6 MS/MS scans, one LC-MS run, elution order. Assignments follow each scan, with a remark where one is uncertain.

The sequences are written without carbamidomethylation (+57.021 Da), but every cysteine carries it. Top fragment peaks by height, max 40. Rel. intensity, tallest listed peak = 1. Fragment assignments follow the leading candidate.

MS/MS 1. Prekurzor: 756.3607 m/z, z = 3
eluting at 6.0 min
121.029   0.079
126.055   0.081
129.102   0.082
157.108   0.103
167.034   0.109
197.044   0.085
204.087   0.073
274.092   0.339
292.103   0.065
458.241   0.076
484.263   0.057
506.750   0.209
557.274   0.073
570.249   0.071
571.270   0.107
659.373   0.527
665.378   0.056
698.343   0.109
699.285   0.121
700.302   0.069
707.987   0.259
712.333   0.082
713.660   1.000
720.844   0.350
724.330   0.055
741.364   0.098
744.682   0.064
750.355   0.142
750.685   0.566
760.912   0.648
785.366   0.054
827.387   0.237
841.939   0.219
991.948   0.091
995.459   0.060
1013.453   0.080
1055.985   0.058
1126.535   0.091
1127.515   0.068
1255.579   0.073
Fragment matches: -
Top candidate: unidentified
Neutral mass: 2266.060 Da

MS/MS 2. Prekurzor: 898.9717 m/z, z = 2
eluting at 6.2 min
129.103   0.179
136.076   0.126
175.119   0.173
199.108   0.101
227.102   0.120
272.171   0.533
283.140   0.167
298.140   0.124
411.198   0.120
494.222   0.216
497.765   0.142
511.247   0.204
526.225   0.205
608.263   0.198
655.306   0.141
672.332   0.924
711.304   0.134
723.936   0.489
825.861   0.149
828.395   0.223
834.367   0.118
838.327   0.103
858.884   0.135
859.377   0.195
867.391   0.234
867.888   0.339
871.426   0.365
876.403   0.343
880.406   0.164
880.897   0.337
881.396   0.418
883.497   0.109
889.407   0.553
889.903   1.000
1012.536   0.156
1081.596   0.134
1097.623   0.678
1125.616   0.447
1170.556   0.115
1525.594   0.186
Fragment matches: 672.332 [y6], 1012.536 [b9], 1125.616 [b10 +I], 129.103 [y1-H2O], 655.306 [y6-NH3], 497.765 [b9-H2O^2], 1097.623 [a10]
Top candidate: RFLSNGHVTIPGQQDK
Certainty: weak, 60%
Runners-up: something else [weak, 40%]
Neutral mass: 1795.929 Da

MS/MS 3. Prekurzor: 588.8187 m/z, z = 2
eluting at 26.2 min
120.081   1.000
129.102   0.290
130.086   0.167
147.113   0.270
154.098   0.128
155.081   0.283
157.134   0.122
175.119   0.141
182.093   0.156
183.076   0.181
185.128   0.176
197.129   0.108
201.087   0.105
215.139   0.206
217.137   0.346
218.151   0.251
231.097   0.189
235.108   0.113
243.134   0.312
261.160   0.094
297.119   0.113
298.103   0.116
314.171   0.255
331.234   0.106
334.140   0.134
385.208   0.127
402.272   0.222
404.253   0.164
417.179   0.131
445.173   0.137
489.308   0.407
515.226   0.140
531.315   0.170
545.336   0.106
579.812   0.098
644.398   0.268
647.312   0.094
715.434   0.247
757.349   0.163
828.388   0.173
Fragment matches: 147.113 [y1 +K], 218.151 [y2 +A], 331.234 [y3 +L], 402.272 [y4 +A], 531.315 [y5 +E], 644.398 [y6 +L], 715.434 [y7 +A], 129.102 [y1-H2O], 130.086 [y1-NH3], 182.093 [b2-H2O], 183.076 [b2-NH3], 297.119 [b3-H2O], 298.103 [b3-NH3], 445.173 [b4-NH3], 515.226 [b5-H2O], 757.349 [b7-H2O], 828.388 [b8-H2O], 579.812 [p-H2O^2], 157.134 [int AL-CO], 185.128 [int AL], 201.087 [int EA], 215.139 [int LE-CO], 243.134 [int LE], 314.171 [int ALE], 334.140 [int ADF], 385.208 [int ALEA], 120.081 [immonium F]
Top candidate: QADFALEALAK
Certainty: weak, 50%
Runners-up: QADFAIEALAK [weak, 50%]
Leucine and isoleucine cannot be told apart here.
Neutral mass: 1175.623 Da

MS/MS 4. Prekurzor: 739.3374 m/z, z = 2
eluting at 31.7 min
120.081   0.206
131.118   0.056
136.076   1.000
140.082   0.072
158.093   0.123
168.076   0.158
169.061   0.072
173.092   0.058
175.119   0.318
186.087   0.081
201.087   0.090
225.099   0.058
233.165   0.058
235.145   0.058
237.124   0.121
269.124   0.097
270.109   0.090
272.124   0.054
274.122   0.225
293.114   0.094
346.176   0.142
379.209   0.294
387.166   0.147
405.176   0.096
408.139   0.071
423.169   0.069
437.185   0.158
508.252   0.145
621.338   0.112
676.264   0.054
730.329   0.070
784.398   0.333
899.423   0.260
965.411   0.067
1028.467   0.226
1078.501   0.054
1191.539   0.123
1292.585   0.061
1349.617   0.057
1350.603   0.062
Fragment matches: 175.119 [y1 +R], 379.209 [y3 +GF], 508.252 [y4 +E], 621.338 [y5 +L], 784.398 [y6 +Y], 899.423 [y7 +D], 1028.467 [y8 +E], 1191.539 [y9 +Y], 1292.585 [y10 +T], 1349.617 [y11 +G], 186.087 [b2 +QG], 168.076 [b2-H2O], 169.061 [b2-NH3], 269.124 [b3-H2O], 270.109 [b3-NH3], 676.264 [b6-H2O], 158.093 [a2], 730.329 [p-H2O^2], 293.114 [int YE], 408.139 [int YED], 120.081 [immonium F], 136.076 [immonium Y]
Top candidate: QGTYEDYLEGFR
Certainty: very strong, 99%
Runners-up: nothing close
Chemical formula: C66H92N16O23
Neutral mass: 1476.660 Da
Stretches of unproven order: G10-F11

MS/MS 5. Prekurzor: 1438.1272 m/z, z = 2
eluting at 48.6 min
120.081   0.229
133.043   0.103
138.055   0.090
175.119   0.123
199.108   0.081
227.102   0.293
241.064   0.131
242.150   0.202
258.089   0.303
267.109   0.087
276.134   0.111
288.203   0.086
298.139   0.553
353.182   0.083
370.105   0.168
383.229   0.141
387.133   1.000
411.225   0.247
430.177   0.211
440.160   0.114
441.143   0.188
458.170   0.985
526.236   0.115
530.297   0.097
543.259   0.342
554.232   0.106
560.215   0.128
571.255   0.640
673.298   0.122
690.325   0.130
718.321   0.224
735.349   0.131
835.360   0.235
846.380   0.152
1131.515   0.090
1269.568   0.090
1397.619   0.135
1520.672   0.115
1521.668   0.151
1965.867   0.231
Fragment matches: 835.360 [y7], 258.089 [b2 +CP], 387.133 [b3 +E], 458.170 [b4 +A], 571.255 [b5 +L], 718.321 [b6 +F], 846.380 [b7 +Q], 1965.867 [y18-CH4SO], 440.160 [b4-H2O], 133.043 [a1], 430.177 [a4], 543.259 [a5], 690.325 [a6], 199.108 [int PE-CO], 227.102 [int PE], 267.109 [int HE], 276.134 [int FQ], 298.139 [int PEA], 411.225 [int PEAL], 120.081 [immonium F]
Top candidate: CPEALFQPSFLGM[Oxidation]ESCGIHETTFNS
Certainty: strong, 90%
Runners-up: nothing close
Chemical formula: C124H183N31O42S3
Neutral mass: 2874.240 Da
Stretches of unproven order: C1-P2, P8-I18, H19-S25

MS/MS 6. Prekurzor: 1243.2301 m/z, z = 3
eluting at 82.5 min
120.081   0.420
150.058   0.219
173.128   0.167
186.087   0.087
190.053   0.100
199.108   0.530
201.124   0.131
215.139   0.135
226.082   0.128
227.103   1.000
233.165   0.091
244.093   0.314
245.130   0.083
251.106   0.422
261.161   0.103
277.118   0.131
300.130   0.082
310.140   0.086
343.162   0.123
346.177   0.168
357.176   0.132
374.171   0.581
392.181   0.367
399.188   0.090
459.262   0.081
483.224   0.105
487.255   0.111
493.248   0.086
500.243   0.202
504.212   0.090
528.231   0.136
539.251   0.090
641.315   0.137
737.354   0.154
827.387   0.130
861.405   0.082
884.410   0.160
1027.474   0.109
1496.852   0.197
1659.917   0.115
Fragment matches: 150.058 [y1 +M], 251.106 [y2 +T], 737.354 [y6], 884.410 [y7 +F], 201.124 [b2 +SL], 500.243 [b5 +GQN], 827.387 [b8 +PTE], 1027.474 [b10 +AE], 346.177 [y3-H2O], 493.248 [y4-H2O], 483.224 [b5-NH3], 173.128 [a2], 244.093 [int ADG], 300.130 [int GQN], 343.162 [int NEV], 357.176 [int LQD], 374.171 [int FPE], 399.188 [int PTEA], 487.255 [int PEFL], 504.212 [int LQDM[Oxidation]], 528.231 [int PTEAE], 641.315 [int PTEAEL], 120.081 [immonium F]
Top candidate: SLGQNPTEAELQDM[Oxidation]INEVDADGNGTIDFPEFLTM
Certainty: weak, 60%
Runners-up: something else [weak, 40%]
Neutral mass: 3726.668 Da

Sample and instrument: The origin of the sample is Homo sapiens. Conditions of this sample: strain: MDA-MB-468; material: cell lysate; extract: anti-Flag immunopurification, on-bead digest. The sample was digested using trypsin. Fragmentation was carried out by HCD, with Q Exactive Plus as the instrument.